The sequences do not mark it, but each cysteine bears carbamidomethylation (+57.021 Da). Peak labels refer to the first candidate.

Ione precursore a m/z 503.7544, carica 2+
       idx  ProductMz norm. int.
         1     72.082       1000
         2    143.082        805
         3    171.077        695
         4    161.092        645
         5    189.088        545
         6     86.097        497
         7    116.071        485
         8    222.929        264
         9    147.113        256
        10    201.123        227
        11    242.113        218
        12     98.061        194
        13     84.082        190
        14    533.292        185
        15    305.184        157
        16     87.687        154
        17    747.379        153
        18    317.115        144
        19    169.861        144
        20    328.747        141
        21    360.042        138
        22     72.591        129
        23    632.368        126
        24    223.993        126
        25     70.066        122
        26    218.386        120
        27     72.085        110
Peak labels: y1 147.113 | y3 305.184 | y5 533.292 | y6 632.368 | y7 747.379 | b2 189.088 | b2-18 171.077 | b3-18 242.113 | a2 161.092 | V immonium 72.082 | K-17 immonium 84.082
Proposed sequence: STADVEVGTK
Chance of being right: 0.99
Modifications: none
Precursor mass error: -3.6 ppm
Intensity explained: 52%
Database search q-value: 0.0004
Precursor neutral mass: 1005.494 Da
Residues the ladder does not order: S1-T2, E6-V7, G8-T9

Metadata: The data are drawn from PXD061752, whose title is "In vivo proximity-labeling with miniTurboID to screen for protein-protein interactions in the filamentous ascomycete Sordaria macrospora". The origin of the sample is Sordaria macrospora. Proximity labeling (BioID) with a smaller miniTurboID biotin ligase was tested in the filamentous fungus Sordaria macrospora, using the STRIPAK interactor SCI1 as bait. Strains expressing SCI1-TurboID, SCI1-miniTurboID (complementing a sci1 deletion) or free TurboID (control) were grown in three biological replicates, and biotinylated proteins were enriched and identified by label-free LC-MS. The sample: material: mycelium, biotin affinity-enriched proteins; medium: Biomalt maize medium. The proteins were cleaved with trypsin. The peptides were measured on Q Exactive HF. The peak lists were processed by MaxQuant, which moves fragments of known charge to their 1+ m/z.